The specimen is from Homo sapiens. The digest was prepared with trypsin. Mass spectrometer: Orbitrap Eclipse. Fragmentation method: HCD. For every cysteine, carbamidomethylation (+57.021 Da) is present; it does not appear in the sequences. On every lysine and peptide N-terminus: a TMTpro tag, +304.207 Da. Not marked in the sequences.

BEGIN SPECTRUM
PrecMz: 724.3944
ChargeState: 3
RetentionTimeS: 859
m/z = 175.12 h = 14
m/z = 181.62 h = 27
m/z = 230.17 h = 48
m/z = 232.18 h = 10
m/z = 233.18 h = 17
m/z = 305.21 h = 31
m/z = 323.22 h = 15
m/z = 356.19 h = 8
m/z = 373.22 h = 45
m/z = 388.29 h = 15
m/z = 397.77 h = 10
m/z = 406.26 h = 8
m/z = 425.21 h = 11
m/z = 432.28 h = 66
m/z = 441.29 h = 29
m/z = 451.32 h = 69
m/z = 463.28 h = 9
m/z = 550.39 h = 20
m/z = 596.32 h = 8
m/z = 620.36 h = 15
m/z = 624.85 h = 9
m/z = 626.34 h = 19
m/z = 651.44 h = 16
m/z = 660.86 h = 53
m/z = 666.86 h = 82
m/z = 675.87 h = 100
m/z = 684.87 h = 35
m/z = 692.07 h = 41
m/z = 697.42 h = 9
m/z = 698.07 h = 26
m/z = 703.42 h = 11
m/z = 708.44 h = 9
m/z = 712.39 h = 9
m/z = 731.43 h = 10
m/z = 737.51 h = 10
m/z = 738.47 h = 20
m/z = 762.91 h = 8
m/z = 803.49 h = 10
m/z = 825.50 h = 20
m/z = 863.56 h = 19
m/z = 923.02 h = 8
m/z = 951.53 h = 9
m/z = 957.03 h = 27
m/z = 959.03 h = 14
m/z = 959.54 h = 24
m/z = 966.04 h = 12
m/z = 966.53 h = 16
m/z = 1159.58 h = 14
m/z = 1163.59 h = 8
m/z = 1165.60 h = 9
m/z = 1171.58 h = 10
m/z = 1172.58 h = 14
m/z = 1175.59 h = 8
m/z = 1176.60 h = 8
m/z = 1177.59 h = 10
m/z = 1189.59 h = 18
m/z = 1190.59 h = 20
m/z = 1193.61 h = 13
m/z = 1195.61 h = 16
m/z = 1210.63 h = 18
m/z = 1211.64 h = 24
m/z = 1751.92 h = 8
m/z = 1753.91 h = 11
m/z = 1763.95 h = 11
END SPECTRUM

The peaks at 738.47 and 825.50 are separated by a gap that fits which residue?
That is a gap of 87.03, so it matches serine (S) (residue mass 87.03).

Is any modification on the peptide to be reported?
Yes - phosphorylation on S3.

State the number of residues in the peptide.
A total of 11 residues.

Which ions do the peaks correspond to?
305.21	intact tag
397.77	b2++
432.28	b3-H3PO4++
451.32	y1
550.39	y2
624.85	b6-H3PO4++
651.44	y3
737.51	b1
738.47	y4
825.50	y5
863.56	b3-H3PO4
1193.61	y8-NH3
1210.63	y8
1211.64	y8 isotope

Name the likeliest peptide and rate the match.
KGS[Phospho]PCQSSTVK - 99%